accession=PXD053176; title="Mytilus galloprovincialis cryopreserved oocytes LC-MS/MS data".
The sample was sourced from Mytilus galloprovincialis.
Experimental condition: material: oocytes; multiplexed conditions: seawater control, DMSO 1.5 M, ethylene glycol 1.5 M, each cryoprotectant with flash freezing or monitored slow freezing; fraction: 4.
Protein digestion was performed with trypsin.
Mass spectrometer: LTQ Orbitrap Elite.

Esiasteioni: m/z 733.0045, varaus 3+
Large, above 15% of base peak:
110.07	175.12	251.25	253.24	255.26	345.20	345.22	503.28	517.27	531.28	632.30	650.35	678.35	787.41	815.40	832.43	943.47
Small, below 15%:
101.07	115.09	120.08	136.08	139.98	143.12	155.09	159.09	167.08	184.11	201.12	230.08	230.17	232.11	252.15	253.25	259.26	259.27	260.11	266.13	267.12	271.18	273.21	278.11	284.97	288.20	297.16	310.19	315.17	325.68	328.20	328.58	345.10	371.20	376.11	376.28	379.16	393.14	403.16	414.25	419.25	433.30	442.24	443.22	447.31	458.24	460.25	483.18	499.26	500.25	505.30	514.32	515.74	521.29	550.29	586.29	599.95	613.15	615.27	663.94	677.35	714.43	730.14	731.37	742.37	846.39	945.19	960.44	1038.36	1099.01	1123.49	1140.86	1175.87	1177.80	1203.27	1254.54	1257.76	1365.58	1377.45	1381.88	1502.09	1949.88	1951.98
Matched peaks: 175.12 is y1 +R | 288.20 is y2 +L | 345.22 is y3 +G | 460.25 is y4 +N[+0.9840] | 517.27 is y5 +G | 632.30 is y6 +N[+0.9840] | 731.37 is y7 +V | 846.39 is y8 +D | 960.44 is y9 +N | 1254.54 is y11 +MY | 345.20 is b1 +[+229.1629]-D | 531.28 is b2 +W | 678.35 is b3 +F | 815.40 is b4 +H | 943.47 is b5 +Q | 271.18 is y2-NH3 | 328.20 is y3-NH3 | 442.24 is y4-H2O | 443.22 is y4-NH3 | 500.25 is y5-NH3 | 615.27 is y6-NH3 | 1365.58 is y12-NH3 | 503.28 is a2 | 650.35 is a3 | 787.41 is a4 | 1099.01 is precursor++ | 230.08 is ND internal | 232.11 is QM-CO internal | 260.11 is QM internal | 266.13 is HQ internal | 278.11 is YN internal | 345.10 is N[+0.9840]GN[+0.9840]G internal | 393.14 is YND internal | 101.07 is immonium Q | 110.07 is immonium H | 120.08 is immonium F | 136.08 is immonium Y | 159.09 is immonium W | 230.17 is whole tag
Suggested sequence: [+229.1629]-DWFHQMYNDVN[+0.9840]GN[+0.9840]GLR
Confidence: very strong
Theoretical neutral mass: 2195.9897 Da
Precursor mass error: +0.9 ppm
Matched intensity: 74%
Neutral mass: 2195.992 Da
Order taken from the database: M6-Y7